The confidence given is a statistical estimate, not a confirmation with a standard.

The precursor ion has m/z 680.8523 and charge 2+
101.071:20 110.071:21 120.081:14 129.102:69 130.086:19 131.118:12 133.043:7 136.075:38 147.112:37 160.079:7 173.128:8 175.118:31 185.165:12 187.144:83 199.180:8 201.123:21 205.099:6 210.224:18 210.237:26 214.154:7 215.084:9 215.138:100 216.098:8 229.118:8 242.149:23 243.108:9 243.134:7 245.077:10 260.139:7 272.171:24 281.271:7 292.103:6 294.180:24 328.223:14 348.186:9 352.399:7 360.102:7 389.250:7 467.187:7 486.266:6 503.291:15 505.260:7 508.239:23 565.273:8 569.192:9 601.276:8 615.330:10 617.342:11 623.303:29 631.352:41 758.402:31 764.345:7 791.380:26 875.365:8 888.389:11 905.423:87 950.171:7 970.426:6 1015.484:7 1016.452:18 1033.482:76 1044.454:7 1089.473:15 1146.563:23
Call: TLIQNC(+57.02)GANTIR, very strong, 99%
Modifications: carbamidomethylation on C6
Calculated mass: 1359.6929 Da
Bond coverage: 8 of 11
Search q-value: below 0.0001
Protein: T-complex protein 1 subunit gamma (LOC116306122, A0A6P8IY04)
Position in protein: 447-458
Residues the ladder does not order: T1-L2, G7-A8, T10-I11
Identified fragments:
101.071 20 immonium Q
110.071 21 ?
120.081 14 ?
129.102 69 ?
130.086 19 ?
131.118 12 ?
133.043 7 immonium C(cam)
136.075 38 ?
147.112 37 ?
160.079 7 ?
173.128 8 ?
175.118 31 y1
185.165 12 ?
187.144 83 a2
199.180 8 ?
201.123 21 ?
205.099 6 ?
210.224 18 ?
210.237 26 ?
214.154 7 int(IQ-CO)
215.084 9 ?
215.138 100 b2
216.098 8 int(NT)
229.118 8 ?
242.149 23 int(IQ)
243.108 9 int(QN)
243.134 7 ?
245.077 10 ?
260.139 7 ?
272.171 24 ?
281.271 7 ?
292.103 6 ?
294.180 24 ?
328.223 14 b3
348.186 9 ?
352.399 7 ?
360.102 7 ?
389.250 7 y3
467.187 7 ?
486.266 6 y4-NH3
503.291 15 y4
505.260 7 ?
508.239 23 y9-H2O²⁺
565.273 8 y10-NH3²⁺
569.192 9 ?
601.276 8 ?
615.330 10 ?
617.342 11 ?
623.303 29 ?
631.352 41 y6
758.402 31 ?
764.345 7 ?
791.380 26 y7
875.365 8 ?
888.389 11 y8-NH3
905.423 87 y8
950.171 7 ?
970.426 6 ?
1015.484 7 ?
1016.452 18 y9-NH3
1033.482 76 y9
1044.454 7 ?
1089.473 15 ?
1146.563 23 y10

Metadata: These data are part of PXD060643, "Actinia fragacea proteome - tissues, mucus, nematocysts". The sample is from Actinia fragacea. Recorded for this sample: material: nematocysts; extract: SDT buffer protein extract, trypsin digest. The peptides come from proteins digested with trypsin. The mass spectrometer used for acquisition was Q Exactive HF.